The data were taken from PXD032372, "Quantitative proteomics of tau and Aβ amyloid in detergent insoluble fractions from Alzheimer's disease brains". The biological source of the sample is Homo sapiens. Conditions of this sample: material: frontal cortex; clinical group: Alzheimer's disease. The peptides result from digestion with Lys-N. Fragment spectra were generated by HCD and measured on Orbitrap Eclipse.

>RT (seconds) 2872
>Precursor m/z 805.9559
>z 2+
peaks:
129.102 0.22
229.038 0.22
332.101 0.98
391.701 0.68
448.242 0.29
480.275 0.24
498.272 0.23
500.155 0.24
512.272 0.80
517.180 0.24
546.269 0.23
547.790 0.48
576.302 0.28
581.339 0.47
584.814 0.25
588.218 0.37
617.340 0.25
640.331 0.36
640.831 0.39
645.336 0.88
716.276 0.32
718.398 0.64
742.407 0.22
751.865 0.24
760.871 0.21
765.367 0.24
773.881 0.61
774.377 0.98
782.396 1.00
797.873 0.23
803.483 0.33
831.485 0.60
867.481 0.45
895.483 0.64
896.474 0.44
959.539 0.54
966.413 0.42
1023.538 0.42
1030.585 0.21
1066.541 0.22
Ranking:
#1 KDLTGQVPTPVVKQT (prob. 60%)
Neutral mass: 1609.897 Da
Marked peaks:
ion	m/z
b7	742.407